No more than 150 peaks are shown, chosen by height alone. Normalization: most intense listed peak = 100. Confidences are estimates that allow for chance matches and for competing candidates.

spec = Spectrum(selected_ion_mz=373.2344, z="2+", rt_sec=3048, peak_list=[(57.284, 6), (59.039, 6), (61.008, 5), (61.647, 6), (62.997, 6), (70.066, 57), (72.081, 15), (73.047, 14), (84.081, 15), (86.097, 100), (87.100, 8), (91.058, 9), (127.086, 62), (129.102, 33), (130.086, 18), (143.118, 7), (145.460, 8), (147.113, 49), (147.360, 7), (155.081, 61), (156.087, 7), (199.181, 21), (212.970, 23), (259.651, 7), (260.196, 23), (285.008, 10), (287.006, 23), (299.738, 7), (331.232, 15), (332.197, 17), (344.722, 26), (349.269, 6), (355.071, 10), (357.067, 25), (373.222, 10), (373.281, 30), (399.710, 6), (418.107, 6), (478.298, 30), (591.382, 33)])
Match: GPIFALK 0.99
PTMs: none
Formula: C37H60N8O8
Intensity explained: 67%
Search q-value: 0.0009
Neutral mass: 744.454 Da
Order not fixed by the main ion series: none
Marked peaks: 70.066 immonium P, 84.081 immonium K-NH3, 86.097 immonium L/I, 87.100 immonium L/I M+1, 127.086 a2, 129.102 y1-H2O, 130.086 y1-NH3, 147.113 y1, 155.081 b2, 156.087 b2 M+1, 260.196 y2, 331.232 y3, 332.197 internal IFA, 344.722 y6(2+), 478.298 y4, 591.382 y5

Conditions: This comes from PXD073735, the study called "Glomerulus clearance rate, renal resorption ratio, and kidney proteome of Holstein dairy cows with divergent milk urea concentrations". The sample analysed here came from Bos taurus. Experimental condition: strain: German Holstein; material: kidney cortex and medulla; medium: total mixed ration, 15% crude protein. Proteins were proteolysed with trypsin. Measurements were performed with Q Exactive HF as the instrument.